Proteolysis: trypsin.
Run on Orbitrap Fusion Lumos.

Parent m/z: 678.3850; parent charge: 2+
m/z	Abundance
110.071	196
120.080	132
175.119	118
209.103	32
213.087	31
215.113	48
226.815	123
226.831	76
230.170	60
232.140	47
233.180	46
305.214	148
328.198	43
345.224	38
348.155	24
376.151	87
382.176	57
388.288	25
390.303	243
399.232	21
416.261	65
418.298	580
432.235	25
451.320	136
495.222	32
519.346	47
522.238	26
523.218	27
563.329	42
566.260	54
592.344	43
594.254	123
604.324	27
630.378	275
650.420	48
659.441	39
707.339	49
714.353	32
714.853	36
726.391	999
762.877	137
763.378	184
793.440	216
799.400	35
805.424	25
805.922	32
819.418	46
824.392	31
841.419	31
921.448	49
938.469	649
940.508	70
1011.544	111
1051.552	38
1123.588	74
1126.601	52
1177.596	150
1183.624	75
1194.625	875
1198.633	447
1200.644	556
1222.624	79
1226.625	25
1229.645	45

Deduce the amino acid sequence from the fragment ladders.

From precursor m/z 678.3850 and charge 2+, the neutral mass comes to 1354.755 Da.

From a start of water plus a proton (19.018), the y ions read from the C-terminal end:
y1 175.119: +156.101 = R
y2 232.140: +57.021 = G
y3 345.224: +113.084 = L/I
y4 416.261: +71.037 = A
y5 563.329: +147.068 = F
y6 726.391: +163.062 = Y
y7 841.419: +115.028 = D
y8 938.469: +97.050 = P
Last y ion to MH+: 417.29 = L/I with the terminal +304.21

b series, N-terminal residue first, counted from a proton (1.007):
b1 418.298: +417.291 = L/I with the terminal +304.21
b3 630.378: +212.080 = a gap (could be D + P, in either order)
b4 793.440: +163.062 = Y
b5 940.508: +147.068 = F
b6 1011.544: +71.036 = A
How far from the last b ion to MH+ minus water? 326.21 = a stretch that the mass alone does not identify

This spectrum was matched to [TMTpro]-LPDYFAIGR, which has a computed mass of 1354.757 Da. Caveat: nothing in these steps tells L from I.

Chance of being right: 99%
Peak labels: 175.119 -> y1, 232.140 -> y2, 345.224 -> y3, 416.261 -> y4, 563.329 -> y5, 726.391 -> y6, 841.419 -> y7, 938.469 -> y8, 418.298 -> b1, 630.378 -> b3, 793.440 -> b4, 940.508 -> b5, 1011.544 -> b6, 215.113 -> y2-NH3, 328.198 -> y3-NH3, 399.232 -> y4-NH3, 824.392 -> y7-NH3, 921.448 -> y8-NH3, 390.303 -> a1, 213.087 -> PD internal, 376.151 -> PDY internal, 382.176 -> YFA internal, 523.218 -> PDYF internal, 594.254 -> PDYFA internal, 707.339 -> PDYFAI internal, 120.080 -> F immonium, 305.214 -> intact tag